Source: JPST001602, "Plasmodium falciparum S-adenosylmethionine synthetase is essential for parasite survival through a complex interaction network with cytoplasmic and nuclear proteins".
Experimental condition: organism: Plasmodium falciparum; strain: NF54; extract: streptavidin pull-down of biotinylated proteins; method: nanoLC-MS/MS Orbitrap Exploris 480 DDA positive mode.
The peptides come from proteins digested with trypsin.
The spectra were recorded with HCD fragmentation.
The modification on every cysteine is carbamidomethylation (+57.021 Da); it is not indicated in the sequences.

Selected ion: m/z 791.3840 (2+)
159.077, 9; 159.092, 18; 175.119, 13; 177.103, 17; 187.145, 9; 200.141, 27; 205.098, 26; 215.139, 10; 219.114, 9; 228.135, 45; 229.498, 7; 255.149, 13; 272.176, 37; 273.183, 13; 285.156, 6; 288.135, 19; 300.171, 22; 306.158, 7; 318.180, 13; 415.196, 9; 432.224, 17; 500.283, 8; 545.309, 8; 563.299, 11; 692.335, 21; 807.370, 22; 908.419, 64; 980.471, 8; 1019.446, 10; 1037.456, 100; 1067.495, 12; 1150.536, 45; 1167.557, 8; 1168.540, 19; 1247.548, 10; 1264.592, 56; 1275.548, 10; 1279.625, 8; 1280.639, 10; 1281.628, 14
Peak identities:
- y9, 1037.456
- y8, 908.419
- y11, 1264.592
- y10, 1150.536
- int. IN, 228.135
- int. IN-28, 200.141
- b2, 205.098
- b3-18, 300.171
- y7, 807.370
- y6, 692.335
- a2, 177.103
- b4, 432.224
- b3, 318.180
- y1, 175.119
- y5, 563.299
- y9-18, 1019.446
- y11-17, 1247.548
- b4-17, 415.196
- b5, 545.309
- y2, 306.158
Ranked matches:
1. GFINIETDESGLMR: 99%
Modifications: none | Formula: C67H108N18O24S | Theoretical neutral mass: 1580.7505 Da | Mass error: +1.9 ppm | Cleavages seen: 10 of 13 | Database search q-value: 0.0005 | Order taken from the database: G1-F2, S10-L12